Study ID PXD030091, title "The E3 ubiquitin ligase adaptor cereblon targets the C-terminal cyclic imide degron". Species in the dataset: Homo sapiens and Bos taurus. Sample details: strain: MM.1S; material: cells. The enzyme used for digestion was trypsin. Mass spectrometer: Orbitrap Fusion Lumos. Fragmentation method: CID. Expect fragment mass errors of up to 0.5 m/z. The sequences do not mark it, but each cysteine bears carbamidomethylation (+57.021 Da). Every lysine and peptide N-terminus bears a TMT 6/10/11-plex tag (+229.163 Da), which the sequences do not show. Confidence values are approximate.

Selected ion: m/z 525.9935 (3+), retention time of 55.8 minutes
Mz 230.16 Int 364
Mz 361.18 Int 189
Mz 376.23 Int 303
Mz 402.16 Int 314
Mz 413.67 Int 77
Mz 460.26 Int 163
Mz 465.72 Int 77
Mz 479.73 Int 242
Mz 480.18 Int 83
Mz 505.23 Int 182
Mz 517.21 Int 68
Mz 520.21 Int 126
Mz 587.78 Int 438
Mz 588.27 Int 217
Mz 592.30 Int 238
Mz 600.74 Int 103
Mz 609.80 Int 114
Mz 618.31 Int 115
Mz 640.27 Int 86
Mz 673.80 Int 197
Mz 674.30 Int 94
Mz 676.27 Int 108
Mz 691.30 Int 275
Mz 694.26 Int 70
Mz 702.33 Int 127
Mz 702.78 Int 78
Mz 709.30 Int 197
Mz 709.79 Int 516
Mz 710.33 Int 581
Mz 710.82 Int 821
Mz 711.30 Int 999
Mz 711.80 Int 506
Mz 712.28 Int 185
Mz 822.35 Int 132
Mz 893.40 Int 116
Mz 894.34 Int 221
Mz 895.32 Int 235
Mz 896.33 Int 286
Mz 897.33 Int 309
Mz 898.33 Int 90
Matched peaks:
y1 +K 376.23
y2 +E 505.23
y3 +I 618.31
y6²⁺ +KAQ 587.78
b2 +GD 402.16
b5²⁺ +KAQ 479.73
b7²⁺ +IE 600.74
precursor-H2O³⁺ 520.21
Candidate: GDKAQIEK
Match confidence: probable
Modifications: only the fixed ones; Theoretical neutral mass: 1574.9600 Da; Observed mass: 1574.959 Da